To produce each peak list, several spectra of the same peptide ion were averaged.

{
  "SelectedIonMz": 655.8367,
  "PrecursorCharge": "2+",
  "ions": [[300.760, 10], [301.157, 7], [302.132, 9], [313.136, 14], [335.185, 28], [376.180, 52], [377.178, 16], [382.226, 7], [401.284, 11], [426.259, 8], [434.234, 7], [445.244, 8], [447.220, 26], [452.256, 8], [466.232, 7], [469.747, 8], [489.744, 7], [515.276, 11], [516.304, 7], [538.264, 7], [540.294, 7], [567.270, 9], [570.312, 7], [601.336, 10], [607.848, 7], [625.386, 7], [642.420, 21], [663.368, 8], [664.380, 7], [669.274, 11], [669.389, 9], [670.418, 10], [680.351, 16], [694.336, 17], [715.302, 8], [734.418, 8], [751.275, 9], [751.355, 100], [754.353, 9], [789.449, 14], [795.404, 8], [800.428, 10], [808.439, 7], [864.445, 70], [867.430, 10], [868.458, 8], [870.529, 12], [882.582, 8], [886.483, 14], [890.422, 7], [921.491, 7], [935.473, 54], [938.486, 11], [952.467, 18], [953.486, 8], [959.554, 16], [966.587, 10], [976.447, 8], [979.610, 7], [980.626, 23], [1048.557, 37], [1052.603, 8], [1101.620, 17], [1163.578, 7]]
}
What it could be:
1. FDLALGDLMSTK, 99%
PTMs: none | Chemical formula: C58H95N13O19S | Monoisotopic mass: 1309.6588 Da | Bond coverage: 8 of 11
Peak assignments: 751.36 [y(7)], 864.45 [y(8)], 935.47 [y(9)], 376.18 [b(3)], 1048.56 [y(10)], 335.19 [y(3)], 447.22 [b(4)], 694.34 [y(6)], 377.18 [b(3) iso1], 976.45 [b(9)], 466.23 [y(4)], 1163.58 [y(11)]

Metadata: Species sampled: Zea mays. Fragmentation technique: CID.